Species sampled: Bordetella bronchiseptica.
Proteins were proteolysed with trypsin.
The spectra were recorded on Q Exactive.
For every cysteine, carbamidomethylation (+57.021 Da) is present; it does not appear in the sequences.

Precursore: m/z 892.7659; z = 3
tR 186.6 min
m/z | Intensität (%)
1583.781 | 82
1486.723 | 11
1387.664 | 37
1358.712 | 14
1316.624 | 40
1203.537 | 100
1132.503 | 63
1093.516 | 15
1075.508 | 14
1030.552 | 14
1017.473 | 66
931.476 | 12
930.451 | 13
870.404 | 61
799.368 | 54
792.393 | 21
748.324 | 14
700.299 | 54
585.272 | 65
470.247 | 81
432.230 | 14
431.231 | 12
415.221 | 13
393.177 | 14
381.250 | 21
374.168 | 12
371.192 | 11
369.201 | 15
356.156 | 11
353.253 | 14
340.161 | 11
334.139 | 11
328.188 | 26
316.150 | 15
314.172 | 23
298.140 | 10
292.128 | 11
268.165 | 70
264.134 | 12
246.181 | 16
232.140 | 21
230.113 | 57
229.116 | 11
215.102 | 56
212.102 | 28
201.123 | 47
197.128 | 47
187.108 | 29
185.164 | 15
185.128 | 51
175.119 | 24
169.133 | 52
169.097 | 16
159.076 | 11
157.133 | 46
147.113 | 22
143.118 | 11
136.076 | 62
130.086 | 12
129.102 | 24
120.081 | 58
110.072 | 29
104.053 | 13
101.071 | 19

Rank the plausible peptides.
VDISGTGATQYPVAIADFAVDDTHGR
Estimated confidence: 0.99

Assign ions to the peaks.
imm. Q at 101.071, imm. H at 110.072, imm. F at 120.081, imm. Y at 136.076, int(AI-CO) at 157.133, int(GT) at 159.076, int(PV-CO) at 169.133, y1 at 175.119, int(AI) at 185.128, a2 at 187.108, int(PV) at 197.128, int(IS) at 201.123, int(TQ-H2O) at 212.102, b2 at 215.102, int(DI) at 229.116, int(TQ) at 230.113, y2 at 232.140, int(QY-CO) at 264.134, int(PVA) at 268.165, int(QY) at 292.128, int(DIS-H2O) at 298.140, int(DIS) at 316.150, b3 at 328.188, int(ADF) at 334.139, y3 at 369.201, int(AIAD) at 371.192, int(PVAI) at 381.250, int(TQY) at 393.177, b4 at 415.221, int(YPVA) at 431.231, y4 at 470.247, y5 at 585.272, y6 at 700.299, y15^2 at 792.393, y7 at 799.368, y8 at 870.404, b10 at 930.451, y9 at 1017.473, b11-H2O at 1075.508, b11 at 1093.516, y10 at 1132.503, y11 at 1203.537, y12 at 1316.624, y13 at 1387.664, y14 at 1486.723, y15 at 1583.781

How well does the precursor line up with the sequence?
We calculate m/z 892.7682, so the error is -2.6 ppm.

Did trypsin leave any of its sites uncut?
Missed cleavages: none.

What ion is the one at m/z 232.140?
m/z 232.140 represents y2, namely the last 2 residues (GR), charge 1+.

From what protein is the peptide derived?
Tol-Pal system protein TolB (tolB, Q7WFN4), residues 43 to 68.